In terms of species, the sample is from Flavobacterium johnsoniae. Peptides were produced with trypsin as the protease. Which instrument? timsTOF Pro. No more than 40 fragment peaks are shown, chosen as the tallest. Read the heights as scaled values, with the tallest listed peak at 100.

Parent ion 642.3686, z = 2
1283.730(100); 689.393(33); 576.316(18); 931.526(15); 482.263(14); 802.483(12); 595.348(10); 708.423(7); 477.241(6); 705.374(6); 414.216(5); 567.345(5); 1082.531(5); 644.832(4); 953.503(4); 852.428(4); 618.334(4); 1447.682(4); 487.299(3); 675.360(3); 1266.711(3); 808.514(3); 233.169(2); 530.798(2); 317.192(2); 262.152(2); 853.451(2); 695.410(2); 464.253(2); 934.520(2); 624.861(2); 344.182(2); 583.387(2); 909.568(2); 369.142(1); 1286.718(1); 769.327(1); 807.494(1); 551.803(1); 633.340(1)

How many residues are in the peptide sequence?
Residues: 11.

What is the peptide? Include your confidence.
(-17.03)-QLKEIIVTNSR, firm, 99%

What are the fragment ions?
precursor (1283.730), y6 (689.393), y5 (576.316), y8 (931.526), b4 (482.263), y7 (802.483), b5 (595.348), b6 (708.423), y4 (477.241), y2 (262.152), b4-H2O (464.253), b7 (807.494)
Apparently also in the isolation window: LSETFSMAVAAR, charge 2, m/z 641.83; its peaks: y3 (317.192), y5 (487.299), y7 (705.374), y10 (1082.531)